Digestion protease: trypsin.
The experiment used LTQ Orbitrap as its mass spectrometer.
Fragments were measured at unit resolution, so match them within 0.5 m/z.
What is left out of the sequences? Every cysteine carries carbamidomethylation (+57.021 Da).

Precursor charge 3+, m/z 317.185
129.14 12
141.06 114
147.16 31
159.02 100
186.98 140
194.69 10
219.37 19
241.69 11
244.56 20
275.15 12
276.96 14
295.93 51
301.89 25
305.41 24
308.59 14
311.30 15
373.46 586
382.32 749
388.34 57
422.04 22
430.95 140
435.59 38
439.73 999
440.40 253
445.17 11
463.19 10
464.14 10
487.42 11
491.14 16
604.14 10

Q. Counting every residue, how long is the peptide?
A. It contains 8 residues.

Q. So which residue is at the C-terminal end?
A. Lysine (K).

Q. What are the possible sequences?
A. ADEFVIKK
Conf.: almost certain
Alternative assignments: none close

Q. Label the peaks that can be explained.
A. 147.16 is y1 | 388.34 is y3 | 487.42 is y4 | 382.32 is y6++ | 439.73 is y7++ | 186.98 is b2 | 463.19 is b4 | 373.46 is y6-H2O++ | 430.95 is y7-H2O++ | 159.02 is a2

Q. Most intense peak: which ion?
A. m/z 439.73 = y7++; the last 7 residues (DEFVIKK), charge 2+.